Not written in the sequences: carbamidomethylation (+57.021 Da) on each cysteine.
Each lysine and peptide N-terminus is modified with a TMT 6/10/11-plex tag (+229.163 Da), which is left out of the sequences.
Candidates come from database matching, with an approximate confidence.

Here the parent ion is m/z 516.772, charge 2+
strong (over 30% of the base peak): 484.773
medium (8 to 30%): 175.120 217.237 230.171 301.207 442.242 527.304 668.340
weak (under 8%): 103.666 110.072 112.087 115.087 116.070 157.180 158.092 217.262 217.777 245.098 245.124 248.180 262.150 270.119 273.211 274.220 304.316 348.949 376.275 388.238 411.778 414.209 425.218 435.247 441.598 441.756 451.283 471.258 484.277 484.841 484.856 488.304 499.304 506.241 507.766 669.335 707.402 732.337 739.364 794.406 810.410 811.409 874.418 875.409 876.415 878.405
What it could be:
#1 APEPM(ox)SR (confidence 95%)
Mods: oxidation on M5
Intensity explained: 68%
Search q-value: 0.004
Measured neutral mass: 1031.529 Da
Matched peaks:
484.773  parent-CH4SO++
527.304  b3
301.207  b1
230.171  intact tag
442.242  y4-CH4SO
668.340  y6-CH4SO
175.120  y1
506.241  y4
273.211  a1
245.124  y2-NH3
499.304  a3
732.337  y6
158.092  y1-NH3
262.150  y2
112.087  immonium R-NH3
507.766  parent-H2O++

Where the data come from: The sample material stems from Rattus norvegicus. The digest was prepared with trypsin. Precursors were fragmented using HCD; instrument: Q Exactive HF.